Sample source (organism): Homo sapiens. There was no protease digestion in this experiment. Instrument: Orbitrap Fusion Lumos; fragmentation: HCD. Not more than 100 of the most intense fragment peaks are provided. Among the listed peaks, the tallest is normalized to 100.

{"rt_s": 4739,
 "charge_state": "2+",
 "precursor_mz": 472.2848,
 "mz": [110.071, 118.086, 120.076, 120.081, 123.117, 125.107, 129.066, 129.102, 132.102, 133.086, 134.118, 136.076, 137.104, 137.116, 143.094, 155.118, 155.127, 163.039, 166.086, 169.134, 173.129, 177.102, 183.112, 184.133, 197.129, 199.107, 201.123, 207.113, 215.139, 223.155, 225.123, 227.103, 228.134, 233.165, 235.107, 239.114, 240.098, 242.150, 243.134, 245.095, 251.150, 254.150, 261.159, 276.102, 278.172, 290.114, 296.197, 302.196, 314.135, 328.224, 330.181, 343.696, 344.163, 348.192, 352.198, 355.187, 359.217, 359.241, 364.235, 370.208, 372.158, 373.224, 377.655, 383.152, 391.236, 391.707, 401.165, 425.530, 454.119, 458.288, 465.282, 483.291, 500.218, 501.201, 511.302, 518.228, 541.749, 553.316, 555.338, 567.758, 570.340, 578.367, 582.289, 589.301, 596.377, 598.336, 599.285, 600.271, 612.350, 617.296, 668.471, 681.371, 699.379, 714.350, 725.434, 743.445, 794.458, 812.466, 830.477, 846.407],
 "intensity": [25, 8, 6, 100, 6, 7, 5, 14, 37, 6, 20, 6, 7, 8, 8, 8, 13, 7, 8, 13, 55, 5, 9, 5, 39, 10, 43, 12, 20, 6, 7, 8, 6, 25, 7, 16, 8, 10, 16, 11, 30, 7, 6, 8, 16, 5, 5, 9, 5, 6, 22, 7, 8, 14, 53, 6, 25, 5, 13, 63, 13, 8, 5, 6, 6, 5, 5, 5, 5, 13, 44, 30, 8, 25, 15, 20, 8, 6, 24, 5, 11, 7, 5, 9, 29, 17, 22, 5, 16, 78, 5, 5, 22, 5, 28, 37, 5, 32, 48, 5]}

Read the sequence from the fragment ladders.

Precursor: m/z 472.2848; charge: 2+; neutral mass: 942.555 Da.

Start at 19.018 (water plus a proton) and follow the y series from the C-terminus:
y1 132.102: +113.084 = L/I
y3 370.208: +238.106 = possibly H + T (order not shown)
y4 483.291: +113.083 = L/I
y5 596.377: +113.086 = L/I
y6 743.445: +147.068 = F
y7 830.477: +87.032 = S
MH+ - last y ion: 113.09 = L/I

We read the b series from the N-terminus, starting from a proton (1.007):
b2 201.123: +200.116 = possibly L/I + S, or T + V (order not shown)
b3 348.192: +147.069 = F
b 812.466: +464.274 = an unassigned stretch
Spacing between the final b ion and MH+ minus water: 113.09 = L/I

These steps get as far as LSFLL[238.106]L, leaving the gaps open. L = Leu or Ile.

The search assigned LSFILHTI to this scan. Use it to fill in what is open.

Gap 238.106 -> HT (238.107)
Calculated mass 942.554 Da; observed 942.555 Da.

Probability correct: 99%
What each peak is: y1 (132.102), y3 (370.208), y4 (483.291), y4²⁺ (242.150), y5 (596.377), y6 (743.445), y7 (830.477), b2 (201.123), b3 (348.192), b7 (812.466), y2-H2O (215.139), y3-H2O (352.198), y4-H2O (465.282), y5-H2O (578.367), y6-H2O (725.434), b2-H2O (183.112), b3-H2O (330.181), b7-H2O (794.458), a2 (173.129), internal SF-CO (207.113), internal LH-CO (223.155), internal FI-CO (233.165), internal SF (235.107), internal HT (239.114), internal LH (251.150), internal FI (261.159), internal ILH (364.235), internal FILH (511.302), immonium H (110.071), immonium F (120.081)